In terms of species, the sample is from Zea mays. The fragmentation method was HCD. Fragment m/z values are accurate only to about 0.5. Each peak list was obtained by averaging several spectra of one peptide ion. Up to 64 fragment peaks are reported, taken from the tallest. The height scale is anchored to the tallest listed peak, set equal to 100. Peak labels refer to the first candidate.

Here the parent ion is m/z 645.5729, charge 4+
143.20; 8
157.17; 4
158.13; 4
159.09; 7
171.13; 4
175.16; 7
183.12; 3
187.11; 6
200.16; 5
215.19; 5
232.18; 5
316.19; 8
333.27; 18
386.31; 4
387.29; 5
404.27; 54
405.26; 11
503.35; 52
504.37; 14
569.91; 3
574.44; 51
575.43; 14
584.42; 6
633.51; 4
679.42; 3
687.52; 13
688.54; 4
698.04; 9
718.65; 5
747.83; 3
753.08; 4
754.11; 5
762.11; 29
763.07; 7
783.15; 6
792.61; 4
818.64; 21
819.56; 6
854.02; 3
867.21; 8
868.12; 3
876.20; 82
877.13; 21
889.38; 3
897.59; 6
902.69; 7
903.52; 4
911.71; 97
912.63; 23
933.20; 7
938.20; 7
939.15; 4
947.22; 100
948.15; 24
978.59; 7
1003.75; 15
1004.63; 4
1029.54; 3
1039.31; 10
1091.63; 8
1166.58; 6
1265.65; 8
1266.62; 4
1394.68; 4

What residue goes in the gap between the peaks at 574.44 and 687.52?
The residue matching the gap of 113.08 is leucine or isoleucine (L/I), residue mass 113.08.

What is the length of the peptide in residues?
Residues: 24.

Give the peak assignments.
| m/z | ion |
|---|---|
| 175.16 | y_1 +R |
| 232.18 | y_2 +G |
| 333.27 | y_3 +T |
| 404.27 | y_4 +A |
| 503.35 | y_5 +V |
| 574.44 | y_6 +A |
| 687.52 | y_7 +L |
| 187.11 | b_2 +DA |
| 316.19 | b_3 +E |
| 1029.54 | b_9 |
| 1166.58 | b_10 +H |
| 1265.65 | b_11 +V |
| 633.51 | b_11^2+ |
| 1394.68 | b_12 +E |
| 698.04 | b_12^2+ |
| 762.11 | b_13^2+ +Q |
| 818.64 | b_14^2+ +L |
| 876.20 | b_15^2+ +D |
| 911.71 | b_16^2+ +A |
| 947.22 | b_17^2+ +A |
| 1003.75 | b_18^2+ +L |
| 1039.31 | b_19^2+ +A |
| 157.17 | y_1-H2O |
| 215.19 | y_2-NH3 |
| 386.31 | y_4-H2O |
| 867.21 | b_15-H2O^2+ |
| 405.26 | y_4 iso1 |
| 504.37 | y_5 iso1 |
| 575.43 | y_6 iso1 |
| 688.54 | y_7 iso1 |
| 1266.62 | b_11 iso1 |

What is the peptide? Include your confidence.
{"DAEAEDLREHVEQLDAALAVATGR": "99%"}

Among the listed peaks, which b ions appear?
b2, b3, b9, b10, b11, b12, b13, b14, b15, b16, b17, b18 and b19.

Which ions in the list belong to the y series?
y1, y2, y3, y4, y5, y6 and y7.